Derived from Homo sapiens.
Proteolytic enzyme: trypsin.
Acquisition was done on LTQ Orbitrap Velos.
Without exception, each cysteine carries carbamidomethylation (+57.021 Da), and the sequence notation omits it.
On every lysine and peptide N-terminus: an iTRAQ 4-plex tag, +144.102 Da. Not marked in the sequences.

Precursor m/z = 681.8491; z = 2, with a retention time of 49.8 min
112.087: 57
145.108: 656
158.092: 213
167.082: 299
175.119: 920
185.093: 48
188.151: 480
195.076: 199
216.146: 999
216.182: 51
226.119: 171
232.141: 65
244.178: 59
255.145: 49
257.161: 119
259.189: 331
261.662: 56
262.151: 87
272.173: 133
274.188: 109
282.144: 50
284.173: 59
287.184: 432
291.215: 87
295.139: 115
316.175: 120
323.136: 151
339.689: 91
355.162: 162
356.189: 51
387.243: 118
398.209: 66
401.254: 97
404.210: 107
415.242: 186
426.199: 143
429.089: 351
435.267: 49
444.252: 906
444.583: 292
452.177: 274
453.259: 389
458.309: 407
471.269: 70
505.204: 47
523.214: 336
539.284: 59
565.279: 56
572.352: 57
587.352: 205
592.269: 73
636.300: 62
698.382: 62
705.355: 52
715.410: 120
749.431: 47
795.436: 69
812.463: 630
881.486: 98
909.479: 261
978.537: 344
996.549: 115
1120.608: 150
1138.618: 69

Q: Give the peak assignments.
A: 175.119 -> y1 +R, 274.188 -> y2 +V, 458.309 -> y4 +AL, 587.352 -> y5 +E, 715.410 -> y6 +Q, 812.463 -> y7 +P, 216.146 -> b1 +A, 287.184 -> b2 +A, 158.092 -> y1-NH3, 257.161 -> y2-NH3, 698.382 -> y6-NH3, 795.436 -> y7-NH3, 881.486 -> y8-H3PO4, 978.537 -> y9-H3PO4, 565.279 -> y10-H2O^2+, 453.259 -> b4-H3PO4, 188.151 -> a1, 259.189 -> a2, 226.119 -> internal-PQ, 355.162 -> internal-PQE, 426.199 -> internal-PQEA, 539.284 -> internal-PQEAL, 112.087 -> immonium R-NH3, 145.108 -> whole tag

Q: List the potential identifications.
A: AAPS(+79.97)PQEALVR
Certainty: high, 99%